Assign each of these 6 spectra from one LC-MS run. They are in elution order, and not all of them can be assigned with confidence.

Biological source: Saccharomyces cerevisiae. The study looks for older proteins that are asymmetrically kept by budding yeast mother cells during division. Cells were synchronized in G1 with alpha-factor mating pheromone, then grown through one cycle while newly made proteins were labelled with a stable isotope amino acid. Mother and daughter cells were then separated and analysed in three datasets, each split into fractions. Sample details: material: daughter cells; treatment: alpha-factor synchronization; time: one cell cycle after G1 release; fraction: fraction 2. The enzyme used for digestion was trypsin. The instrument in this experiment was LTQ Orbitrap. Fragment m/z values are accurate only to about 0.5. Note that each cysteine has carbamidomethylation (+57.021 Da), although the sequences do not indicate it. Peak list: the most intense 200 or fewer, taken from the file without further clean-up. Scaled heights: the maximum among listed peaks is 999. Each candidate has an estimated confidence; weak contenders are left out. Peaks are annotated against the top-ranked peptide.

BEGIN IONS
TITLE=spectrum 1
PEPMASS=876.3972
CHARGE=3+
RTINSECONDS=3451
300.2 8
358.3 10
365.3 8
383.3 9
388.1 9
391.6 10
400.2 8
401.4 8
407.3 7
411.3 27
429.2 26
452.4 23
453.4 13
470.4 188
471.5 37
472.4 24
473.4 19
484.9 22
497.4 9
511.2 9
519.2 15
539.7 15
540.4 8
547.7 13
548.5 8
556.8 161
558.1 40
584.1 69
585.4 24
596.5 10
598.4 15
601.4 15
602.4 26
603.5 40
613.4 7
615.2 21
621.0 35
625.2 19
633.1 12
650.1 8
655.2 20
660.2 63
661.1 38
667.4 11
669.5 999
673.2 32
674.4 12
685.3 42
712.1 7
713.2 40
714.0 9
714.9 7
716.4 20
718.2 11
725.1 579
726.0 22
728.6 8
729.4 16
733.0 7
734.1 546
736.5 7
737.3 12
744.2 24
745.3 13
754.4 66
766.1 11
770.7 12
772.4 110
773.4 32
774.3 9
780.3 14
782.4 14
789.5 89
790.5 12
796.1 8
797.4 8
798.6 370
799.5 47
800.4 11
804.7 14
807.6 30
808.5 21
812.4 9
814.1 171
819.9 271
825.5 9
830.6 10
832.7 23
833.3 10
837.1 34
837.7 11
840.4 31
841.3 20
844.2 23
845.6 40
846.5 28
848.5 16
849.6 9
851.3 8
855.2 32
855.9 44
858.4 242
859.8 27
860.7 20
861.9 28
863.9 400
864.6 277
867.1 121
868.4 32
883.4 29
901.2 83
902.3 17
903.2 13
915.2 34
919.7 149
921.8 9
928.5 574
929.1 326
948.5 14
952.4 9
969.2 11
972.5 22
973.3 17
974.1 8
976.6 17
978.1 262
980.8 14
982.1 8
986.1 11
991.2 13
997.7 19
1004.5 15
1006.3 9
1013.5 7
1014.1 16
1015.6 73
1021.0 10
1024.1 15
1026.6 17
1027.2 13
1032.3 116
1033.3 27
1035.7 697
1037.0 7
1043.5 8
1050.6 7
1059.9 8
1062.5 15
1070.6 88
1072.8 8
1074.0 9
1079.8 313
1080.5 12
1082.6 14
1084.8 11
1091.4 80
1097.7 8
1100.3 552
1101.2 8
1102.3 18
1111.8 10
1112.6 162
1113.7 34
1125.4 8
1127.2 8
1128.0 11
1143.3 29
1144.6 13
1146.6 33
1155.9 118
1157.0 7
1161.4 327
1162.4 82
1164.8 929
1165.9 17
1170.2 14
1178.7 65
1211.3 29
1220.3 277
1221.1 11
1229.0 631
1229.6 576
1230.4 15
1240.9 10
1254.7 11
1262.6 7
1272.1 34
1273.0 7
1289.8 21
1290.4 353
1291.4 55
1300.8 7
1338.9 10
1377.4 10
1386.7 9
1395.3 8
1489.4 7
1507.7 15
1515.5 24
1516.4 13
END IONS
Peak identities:
ion	m/z
y4	470.4
y8	928.5
y10 +PS	1112.6
y10²⁺	556.8
y11²⁺ +K	621.0
y12²⁺ +P	669.5
y13²⁺ +E	734.1
y14²⁺ +E	798.6
y15²⁺ +M	863.9
y17²⁺ +VE	978.1
y18²⁺ +D	1035.7
y19²⁺ +E	1100.3
y20²⁺ +E	1164.8
y21²⁺ +E	1229.0
y21³⁺	819.9
b4	429.2
b5 +E	558.1
b6 +D	673.2
b7 +V	772.4
b8 +E	901.2
b9 +M	1032.3
b10 +E	1161.4
b11 +E	1290.4
b19²⁺	1079.8
b21²⁺ +PT	1178.7
y14-H2O²⁺	789.5
y21-H2O²⁺	1220.3
b4-H2O	411.3
b7-H2O	754.4
b8-H2O	883.4
b19-H2O²⁺	1070.6
y21-H2O³⁺ or y21-NH3³⁺	814.1
y16-H2O²⁺ or y16-NH3²⁺	919.7
y20-H2O²⁺ or y20-NH3²⁺	1155.9
y4 13C	471.5
b7 13C	773.4
b8 13C	902.3
b9 13C	1033.3
y10 13C	1113.7
b10 13C	1162.4
b11 13C	1291.4
Potential peptides:
- GIEEEDVEMEEPKPSENSQPTPR - 0.99

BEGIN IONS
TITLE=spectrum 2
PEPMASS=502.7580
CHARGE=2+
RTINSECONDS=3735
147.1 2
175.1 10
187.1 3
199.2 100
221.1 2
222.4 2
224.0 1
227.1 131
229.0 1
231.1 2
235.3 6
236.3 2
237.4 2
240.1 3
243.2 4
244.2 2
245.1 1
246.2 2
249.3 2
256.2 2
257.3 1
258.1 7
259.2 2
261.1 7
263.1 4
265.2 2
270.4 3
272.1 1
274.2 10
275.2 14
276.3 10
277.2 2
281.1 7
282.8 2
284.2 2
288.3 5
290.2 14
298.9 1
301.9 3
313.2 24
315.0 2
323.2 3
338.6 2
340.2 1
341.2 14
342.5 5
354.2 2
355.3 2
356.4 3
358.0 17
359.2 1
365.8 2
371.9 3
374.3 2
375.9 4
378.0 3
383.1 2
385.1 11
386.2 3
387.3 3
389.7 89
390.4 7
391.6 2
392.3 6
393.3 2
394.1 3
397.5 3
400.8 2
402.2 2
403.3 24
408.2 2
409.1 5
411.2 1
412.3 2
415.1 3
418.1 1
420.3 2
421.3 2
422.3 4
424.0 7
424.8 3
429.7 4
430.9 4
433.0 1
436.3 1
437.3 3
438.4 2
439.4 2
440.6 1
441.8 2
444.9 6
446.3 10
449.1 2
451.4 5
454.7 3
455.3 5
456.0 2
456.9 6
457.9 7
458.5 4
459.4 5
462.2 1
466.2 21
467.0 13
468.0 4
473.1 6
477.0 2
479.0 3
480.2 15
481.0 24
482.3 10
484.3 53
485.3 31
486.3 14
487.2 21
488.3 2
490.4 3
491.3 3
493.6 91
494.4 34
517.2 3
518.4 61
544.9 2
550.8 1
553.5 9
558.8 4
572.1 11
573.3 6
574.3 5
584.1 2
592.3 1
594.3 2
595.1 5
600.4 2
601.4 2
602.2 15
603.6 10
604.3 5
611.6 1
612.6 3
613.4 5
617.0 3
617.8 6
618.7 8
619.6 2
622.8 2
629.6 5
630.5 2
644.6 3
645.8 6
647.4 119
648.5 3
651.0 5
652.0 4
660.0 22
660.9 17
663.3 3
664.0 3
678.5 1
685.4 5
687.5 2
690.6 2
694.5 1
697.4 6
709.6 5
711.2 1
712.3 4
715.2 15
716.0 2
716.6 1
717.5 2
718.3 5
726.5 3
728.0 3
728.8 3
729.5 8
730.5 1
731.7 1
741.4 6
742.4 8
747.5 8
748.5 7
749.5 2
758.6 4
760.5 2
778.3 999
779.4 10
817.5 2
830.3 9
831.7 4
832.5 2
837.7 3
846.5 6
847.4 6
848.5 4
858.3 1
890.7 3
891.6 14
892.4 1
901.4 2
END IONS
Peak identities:
ion	m/z
y3 +IDR	403.3
y4 +D	518.4
y5 +E	647.4
y6 +M	778.3
y6²⁺	389.7
b2 +LI	227.1
b4 +ME	487.2
a2	199.2
parent-H2O²⁺	493.6
b4 13C	488.3
y5 13C	648.5
y6 13C	779.4
Potential peptides:
- LIMEDIDR - 0.99

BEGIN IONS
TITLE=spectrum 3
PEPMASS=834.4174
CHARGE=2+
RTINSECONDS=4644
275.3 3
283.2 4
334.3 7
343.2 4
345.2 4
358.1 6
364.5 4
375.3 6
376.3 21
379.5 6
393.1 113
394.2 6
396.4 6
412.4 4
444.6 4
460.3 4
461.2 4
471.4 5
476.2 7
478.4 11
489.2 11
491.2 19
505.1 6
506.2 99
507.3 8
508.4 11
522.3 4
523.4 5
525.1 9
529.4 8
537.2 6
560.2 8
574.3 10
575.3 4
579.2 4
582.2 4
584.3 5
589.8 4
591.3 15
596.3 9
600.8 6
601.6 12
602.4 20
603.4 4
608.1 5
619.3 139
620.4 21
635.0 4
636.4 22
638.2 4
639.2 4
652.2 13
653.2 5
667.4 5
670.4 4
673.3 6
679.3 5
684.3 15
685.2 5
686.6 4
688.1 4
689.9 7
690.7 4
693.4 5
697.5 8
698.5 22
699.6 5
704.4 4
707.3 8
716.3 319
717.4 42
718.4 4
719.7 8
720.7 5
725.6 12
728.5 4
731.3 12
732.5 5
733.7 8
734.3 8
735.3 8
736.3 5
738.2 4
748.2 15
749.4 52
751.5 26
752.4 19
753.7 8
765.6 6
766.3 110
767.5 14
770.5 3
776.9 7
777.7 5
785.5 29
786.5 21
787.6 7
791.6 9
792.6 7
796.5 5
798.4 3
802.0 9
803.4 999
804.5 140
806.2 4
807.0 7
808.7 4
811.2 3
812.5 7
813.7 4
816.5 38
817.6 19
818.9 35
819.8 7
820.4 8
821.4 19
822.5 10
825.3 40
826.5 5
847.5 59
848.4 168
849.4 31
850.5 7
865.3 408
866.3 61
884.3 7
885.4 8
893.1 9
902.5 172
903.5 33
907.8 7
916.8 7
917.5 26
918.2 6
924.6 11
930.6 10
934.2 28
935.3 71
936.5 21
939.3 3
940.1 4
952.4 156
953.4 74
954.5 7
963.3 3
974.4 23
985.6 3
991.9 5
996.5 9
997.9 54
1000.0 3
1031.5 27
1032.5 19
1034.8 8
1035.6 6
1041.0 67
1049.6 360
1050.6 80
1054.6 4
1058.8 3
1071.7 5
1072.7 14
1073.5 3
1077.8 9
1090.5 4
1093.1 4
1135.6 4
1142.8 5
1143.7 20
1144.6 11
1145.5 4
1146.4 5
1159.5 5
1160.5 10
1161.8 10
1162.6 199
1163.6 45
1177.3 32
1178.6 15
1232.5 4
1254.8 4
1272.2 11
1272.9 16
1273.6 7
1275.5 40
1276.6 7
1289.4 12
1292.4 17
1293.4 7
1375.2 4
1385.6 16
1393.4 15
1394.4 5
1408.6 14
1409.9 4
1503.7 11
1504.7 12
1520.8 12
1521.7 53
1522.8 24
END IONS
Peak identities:
ion	m/z
y3 +TQK	376.3
y6 +PQD	716.3
y7 +S	803.4
y8 +V	902.5
y9 +F	1049.6
y10 +I	1162.6
b3 +NDY	393.1
b4 +I	506.2
b6 +IF	766.3
b7 +V	865.3
b8 +S	952.4
b13	1521.7
y6-H2O	698.5
b6-NH3	749.4
b7-H2O	847.5
b7-NH3	848.4
b11-NH3	1275.5
y5 or b5	619.3
parent-H2O²⁺	825.3
b3 13C	394.2
b4 13C	507.3
y6-H2O 13C	699.6
y6 13C	717.4
y7 13C	804.5
b7-NH3 13C	849.4
b7 13C	866.3
y8 13C	903.5
b8 13C	953.4
y9 13C	1050.6
y10 13C	1163.6
b11-NH3 13C	1276.6
b13 13C	1522.8
Potential peptides:
- NDYIIFVSPQDTQK - 0.99

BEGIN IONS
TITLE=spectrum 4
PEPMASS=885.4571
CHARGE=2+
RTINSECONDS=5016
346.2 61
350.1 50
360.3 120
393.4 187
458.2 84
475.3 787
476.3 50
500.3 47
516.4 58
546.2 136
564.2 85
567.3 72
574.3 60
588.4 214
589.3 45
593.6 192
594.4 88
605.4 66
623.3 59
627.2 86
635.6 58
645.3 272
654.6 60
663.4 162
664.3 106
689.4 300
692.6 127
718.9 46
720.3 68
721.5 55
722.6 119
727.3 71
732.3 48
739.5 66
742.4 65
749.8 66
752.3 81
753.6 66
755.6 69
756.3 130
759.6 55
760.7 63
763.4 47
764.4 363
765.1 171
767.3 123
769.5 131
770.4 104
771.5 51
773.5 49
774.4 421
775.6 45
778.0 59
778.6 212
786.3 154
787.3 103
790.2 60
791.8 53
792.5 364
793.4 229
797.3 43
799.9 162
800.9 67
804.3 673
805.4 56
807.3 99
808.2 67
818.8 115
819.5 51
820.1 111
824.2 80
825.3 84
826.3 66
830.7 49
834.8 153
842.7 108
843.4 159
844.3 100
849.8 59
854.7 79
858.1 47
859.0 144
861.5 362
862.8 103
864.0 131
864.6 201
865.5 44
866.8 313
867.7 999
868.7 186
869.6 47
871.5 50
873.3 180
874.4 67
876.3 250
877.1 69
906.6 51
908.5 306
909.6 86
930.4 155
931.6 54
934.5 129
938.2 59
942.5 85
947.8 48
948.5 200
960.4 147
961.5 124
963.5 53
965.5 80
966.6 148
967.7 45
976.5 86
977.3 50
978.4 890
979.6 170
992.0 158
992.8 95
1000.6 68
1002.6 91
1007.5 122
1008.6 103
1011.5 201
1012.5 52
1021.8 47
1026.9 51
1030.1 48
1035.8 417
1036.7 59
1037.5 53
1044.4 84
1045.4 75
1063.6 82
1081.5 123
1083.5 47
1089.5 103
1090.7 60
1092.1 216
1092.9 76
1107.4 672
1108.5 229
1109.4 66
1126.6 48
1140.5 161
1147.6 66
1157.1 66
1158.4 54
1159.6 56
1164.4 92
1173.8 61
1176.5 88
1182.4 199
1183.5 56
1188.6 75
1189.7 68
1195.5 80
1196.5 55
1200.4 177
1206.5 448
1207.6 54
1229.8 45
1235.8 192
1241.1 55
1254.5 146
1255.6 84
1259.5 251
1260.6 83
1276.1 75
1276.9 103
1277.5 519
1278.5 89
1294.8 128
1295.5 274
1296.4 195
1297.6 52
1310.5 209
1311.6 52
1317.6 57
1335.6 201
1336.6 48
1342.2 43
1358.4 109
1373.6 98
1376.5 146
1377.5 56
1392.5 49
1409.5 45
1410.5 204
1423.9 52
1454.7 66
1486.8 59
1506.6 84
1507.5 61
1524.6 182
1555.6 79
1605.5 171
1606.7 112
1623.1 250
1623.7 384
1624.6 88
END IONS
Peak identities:
ion	m/z
y9	1107.4
y10 +V	1206.5
y14²⁺	804.3
b5	564.2
b6 +V	663.4
b14	1623.7
y10-H2O	1188.6
b5-H2O	546.2
b6-H2O	645.3
a3	350.1
b10-NH3 or y9-H2O	1089.5
parent-H2O²⁺	876.3
y9 13C	1108.5
y10-H2O 13C	1189.7
y10 13C	1207.6
b14 13C	1624.6
Potential peptides:
- YTIEGVDNTINQFKK - 0.90

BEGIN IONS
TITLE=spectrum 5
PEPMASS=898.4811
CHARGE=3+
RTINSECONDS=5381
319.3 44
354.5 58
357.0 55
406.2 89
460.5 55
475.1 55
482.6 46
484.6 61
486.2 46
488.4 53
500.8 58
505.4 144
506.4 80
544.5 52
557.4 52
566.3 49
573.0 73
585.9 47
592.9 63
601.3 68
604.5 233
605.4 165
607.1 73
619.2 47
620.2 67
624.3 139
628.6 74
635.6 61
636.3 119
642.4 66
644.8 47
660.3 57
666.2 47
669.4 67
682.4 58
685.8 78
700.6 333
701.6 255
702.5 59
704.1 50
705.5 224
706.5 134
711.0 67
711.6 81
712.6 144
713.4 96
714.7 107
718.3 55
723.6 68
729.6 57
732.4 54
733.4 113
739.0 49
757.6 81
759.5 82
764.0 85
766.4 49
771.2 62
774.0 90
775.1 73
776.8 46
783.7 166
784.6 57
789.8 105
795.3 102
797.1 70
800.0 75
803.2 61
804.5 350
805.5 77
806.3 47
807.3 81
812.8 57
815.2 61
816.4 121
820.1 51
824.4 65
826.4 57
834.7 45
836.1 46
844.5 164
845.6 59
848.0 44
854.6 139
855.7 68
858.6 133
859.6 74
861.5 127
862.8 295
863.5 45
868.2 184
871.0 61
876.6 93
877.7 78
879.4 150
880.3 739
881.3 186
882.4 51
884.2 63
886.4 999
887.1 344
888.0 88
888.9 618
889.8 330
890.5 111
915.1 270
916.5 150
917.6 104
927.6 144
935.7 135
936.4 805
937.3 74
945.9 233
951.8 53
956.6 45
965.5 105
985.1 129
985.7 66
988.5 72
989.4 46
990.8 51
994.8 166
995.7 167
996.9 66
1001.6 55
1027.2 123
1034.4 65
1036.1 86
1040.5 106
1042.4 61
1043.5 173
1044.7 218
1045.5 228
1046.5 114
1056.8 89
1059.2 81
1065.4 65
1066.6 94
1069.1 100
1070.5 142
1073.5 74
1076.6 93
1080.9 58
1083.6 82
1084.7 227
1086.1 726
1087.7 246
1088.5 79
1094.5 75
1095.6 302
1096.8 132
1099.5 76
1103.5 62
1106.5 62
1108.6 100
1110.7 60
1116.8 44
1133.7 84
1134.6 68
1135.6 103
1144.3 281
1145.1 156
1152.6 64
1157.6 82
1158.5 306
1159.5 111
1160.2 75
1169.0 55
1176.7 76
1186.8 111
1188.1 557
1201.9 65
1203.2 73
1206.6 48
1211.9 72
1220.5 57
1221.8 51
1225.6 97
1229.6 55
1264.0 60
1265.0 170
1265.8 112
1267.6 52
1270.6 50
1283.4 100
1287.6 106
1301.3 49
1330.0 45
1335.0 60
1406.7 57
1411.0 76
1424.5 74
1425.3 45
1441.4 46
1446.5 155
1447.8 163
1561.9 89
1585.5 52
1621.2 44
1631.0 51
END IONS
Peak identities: no ion series assigned
Potential peptides: no reliable match

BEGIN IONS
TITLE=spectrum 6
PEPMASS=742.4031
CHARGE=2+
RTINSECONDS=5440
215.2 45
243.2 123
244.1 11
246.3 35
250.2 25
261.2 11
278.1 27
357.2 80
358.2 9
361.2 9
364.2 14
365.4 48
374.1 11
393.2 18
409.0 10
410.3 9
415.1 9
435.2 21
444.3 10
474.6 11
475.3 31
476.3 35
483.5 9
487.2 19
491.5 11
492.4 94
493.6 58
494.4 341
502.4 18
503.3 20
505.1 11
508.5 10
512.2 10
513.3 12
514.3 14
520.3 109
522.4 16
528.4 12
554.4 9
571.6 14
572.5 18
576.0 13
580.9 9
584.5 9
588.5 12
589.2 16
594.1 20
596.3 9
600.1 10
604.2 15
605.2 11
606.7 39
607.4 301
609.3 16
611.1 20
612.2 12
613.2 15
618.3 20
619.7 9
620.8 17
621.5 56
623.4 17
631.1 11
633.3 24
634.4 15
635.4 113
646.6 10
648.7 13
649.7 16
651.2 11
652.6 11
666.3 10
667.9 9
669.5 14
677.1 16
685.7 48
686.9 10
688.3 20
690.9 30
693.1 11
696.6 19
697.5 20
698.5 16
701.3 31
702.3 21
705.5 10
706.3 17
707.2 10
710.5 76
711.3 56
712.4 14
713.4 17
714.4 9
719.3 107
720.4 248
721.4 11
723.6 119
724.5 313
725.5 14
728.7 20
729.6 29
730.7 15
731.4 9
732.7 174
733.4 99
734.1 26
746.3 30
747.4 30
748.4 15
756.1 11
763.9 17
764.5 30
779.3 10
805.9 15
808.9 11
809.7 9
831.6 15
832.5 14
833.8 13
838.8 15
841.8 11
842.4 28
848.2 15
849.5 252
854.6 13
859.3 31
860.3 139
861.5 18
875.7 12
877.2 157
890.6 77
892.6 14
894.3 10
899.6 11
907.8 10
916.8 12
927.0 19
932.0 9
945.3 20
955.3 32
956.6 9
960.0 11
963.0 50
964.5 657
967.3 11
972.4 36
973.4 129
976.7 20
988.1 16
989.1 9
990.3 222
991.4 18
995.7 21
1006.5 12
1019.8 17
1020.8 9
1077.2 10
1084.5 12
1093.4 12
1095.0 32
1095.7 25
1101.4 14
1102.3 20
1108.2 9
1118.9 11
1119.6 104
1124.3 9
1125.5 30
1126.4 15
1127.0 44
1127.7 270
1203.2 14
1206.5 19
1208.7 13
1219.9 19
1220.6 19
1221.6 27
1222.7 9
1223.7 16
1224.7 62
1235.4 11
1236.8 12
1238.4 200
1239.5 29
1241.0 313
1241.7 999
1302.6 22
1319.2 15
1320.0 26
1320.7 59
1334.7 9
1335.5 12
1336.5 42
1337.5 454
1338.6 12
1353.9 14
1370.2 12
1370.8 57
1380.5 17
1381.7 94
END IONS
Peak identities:
ion	m/z
y4	520.3
y6 +TV	720.4
b6	764.5
b8 +TV	964.5
b11 +MQN	1337.5
y4-NH3	503.3
b6-H2O	746.3
b11-NH3	1320.7
a5	621.5
b2-H2O or y2-H2O	243.2
y6 13C	721.4
b11 13C	1338.6
Potential peptides:
- FLKFIDTVMQNK - 0.90